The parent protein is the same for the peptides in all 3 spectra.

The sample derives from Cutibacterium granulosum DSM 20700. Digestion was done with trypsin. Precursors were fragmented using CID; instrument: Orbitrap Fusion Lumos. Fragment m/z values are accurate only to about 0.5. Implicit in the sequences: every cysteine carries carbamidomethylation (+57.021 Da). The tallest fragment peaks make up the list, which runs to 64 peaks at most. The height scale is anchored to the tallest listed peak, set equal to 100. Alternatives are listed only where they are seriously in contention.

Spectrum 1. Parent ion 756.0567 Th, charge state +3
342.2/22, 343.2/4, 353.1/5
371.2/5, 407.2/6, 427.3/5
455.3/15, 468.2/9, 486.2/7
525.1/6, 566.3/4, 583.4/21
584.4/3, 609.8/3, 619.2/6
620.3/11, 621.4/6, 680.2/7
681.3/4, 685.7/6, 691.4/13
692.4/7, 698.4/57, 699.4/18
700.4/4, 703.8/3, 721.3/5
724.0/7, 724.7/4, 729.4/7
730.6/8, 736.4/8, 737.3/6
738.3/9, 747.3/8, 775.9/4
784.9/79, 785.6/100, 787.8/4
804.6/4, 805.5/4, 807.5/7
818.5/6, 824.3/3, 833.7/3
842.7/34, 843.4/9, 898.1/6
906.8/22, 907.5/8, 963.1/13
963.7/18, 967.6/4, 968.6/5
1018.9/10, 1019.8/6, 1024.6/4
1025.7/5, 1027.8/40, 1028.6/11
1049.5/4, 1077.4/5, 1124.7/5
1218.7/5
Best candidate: LVELQDPPRPWQSTPDYPK - firm, 99%
Marked peaks: 342.2 -> b(3), 407.2 -> y(3), 455.3 -> b(4), 468.2 -> y(8)^2, 566.3 -> b(5)-NH3, 583.4 -> b(5), 584.4 -> b(5) 13C, 609.8 -> y(10)^2, 619.2 -> y(5), 698.4 -> b(6), 699.4 -> b(6) 13C, 730.6 -> b(12)^2, 736.4 -> y(12)^2, 784.9 -> y(13)^2, 807.5 -> y(7), 842.7 -> y(14)^2, 906.8 -> y(15)^2, 963.1 -> y(16)^2, 1027.8 -> y(17)^2, 1218.7 -> y(10)

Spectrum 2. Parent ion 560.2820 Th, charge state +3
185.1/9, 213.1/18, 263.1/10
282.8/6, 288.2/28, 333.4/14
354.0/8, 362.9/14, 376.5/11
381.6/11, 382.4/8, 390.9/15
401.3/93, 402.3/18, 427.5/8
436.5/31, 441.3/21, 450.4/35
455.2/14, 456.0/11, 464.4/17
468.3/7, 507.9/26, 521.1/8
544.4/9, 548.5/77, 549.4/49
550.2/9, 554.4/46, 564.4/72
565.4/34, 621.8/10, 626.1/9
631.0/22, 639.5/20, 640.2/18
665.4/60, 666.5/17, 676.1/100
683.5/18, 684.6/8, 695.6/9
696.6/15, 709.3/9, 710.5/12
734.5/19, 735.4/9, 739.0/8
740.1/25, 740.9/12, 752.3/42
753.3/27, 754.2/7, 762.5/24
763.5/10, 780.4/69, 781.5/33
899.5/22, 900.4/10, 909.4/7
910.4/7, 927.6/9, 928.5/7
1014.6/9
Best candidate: EEHGWLFDTYLLR - firm, 99%
Marked peaks: 282.8 -> y(4)^2, 288.2 -> y(2), 333.4 -> y(5)^2, 390.9 -> y(6)^2, 401.3 -> y(3), 402.3 -> y(3) 13C, 441.3 -> b(7)-H2O^2, 450.4 -> b(7)^2, 464.4 -> y(7)^2, 507.9 -> b(8)^2, 521.1 -> y(8)^2, 554.4 -> prec-H2O^3, 564.4 -> y(4), 565.4 -> y(4) 13C, 665.4 -> y(5), 666.5 -> y(5) 13C, 696.6 -> b(11)^2, 752.3 -> b(6), 753.3 -> b(6) 13C, 762.5 -> y(6)-H2O, 763.5 -> y(6)-H2O 13C, 780.4 -> y(6), 781.5 -> y(6) 13C, 899.5 -> b(7), 900.4 -> b(7) 13C, 909.4 -> y(7)-H2O, 927.6 -> y(7), 928.5 -> y(7) 13C, 1014.6 -> b(8)

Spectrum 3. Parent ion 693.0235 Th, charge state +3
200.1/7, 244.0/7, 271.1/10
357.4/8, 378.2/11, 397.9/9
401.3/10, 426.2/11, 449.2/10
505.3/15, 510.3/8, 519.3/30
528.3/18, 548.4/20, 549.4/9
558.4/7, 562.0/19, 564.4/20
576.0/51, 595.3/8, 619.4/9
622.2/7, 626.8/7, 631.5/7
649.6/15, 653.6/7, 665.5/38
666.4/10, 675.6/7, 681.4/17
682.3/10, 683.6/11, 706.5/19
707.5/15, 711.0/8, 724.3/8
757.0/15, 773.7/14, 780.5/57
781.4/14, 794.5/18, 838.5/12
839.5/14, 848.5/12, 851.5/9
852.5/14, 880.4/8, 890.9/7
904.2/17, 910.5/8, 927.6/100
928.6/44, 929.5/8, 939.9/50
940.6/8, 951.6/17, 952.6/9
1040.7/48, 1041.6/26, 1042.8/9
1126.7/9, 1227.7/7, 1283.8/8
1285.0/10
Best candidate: AQAKEEHGWLFDTYLLR - firm, 99%
Marked peaks: 271.1 -> b(3), 397.9 -> b(7)^2, 401.3 -> y(3), 426.2 -> b(8)^2, 505.3 -> b(13)^3, 510.3 -> b(5)-H2O or b(9)-H2O^2, 519.3 -> b(9)^2, 528.3 -> b(5), 564.4 -> y(4), 576.0 -> b(10)^2, 626.8 -> y(15)^3, 649.6 -> b(11)^2, 665.5 -> y(5), 666.4 -> y(5) 13C, 711.0 -> y(11)^2, 780.5 -> y(6), 781.4 -> y(6) 13C, 794.5 -> b(7), 851.5 -> b(8), 904.2 -> y(14)^2, 910.5 -> y(7)-NH3, 927.6 -> y(7), 928.6 -> y(7) 13C, 939.9 -> y(15)^2, 1040.7 -> y(8), 1041.6 -> y(8) 13C, 1283.8 -> y(10)

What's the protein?
Precorrin 6A synthase (H641_05963, U1GDW2).

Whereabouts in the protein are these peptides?
LVELQDPPRPWQSTPDYPK (70-88), AQAKEEHGWLFDTYLLR (246-262), EEHGWLFDTYLLR (250-262).

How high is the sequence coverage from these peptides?
14% (36 of 264 residues).